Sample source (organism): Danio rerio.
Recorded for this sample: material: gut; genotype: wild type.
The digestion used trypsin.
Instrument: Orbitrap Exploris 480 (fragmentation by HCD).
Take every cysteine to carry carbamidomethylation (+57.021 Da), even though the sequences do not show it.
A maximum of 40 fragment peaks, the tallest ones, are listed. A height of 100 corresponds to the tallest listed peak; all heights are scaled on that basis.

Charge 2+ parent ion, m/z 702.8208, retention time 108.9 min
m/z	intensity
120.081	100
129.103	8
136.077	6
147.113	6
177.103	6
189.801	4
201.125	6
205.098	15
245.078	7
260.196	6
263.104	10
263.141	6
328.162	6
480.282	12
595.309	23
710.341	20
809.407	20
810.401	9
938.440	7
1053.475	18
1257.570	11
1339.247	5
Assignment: FGFDEVDN(deam)GYLK
Confidence in the match: firm, 99%
Calculated mass: 1403.6245 Da
Share of listed intensity explained: 88%
Protein match: Acyl-coenzyme A oxidase (acox1, F1R071)
Measured neutral mass: 1403.627 Da
Annotation:
120.081: immonium F
129.103: y(1)-H2O
136.077: immonium Y
147.113: y(1)
177.103: a(2)
205.098: b(2)
245.078: int. DE
260.196: y(2)
263.104: int. FD
480.282: y(4)
595.309: y(5)
710.341: y(6)
809.407: y(7)
938.440: y(8)
1053.475: y(9)
1257.570: y(11)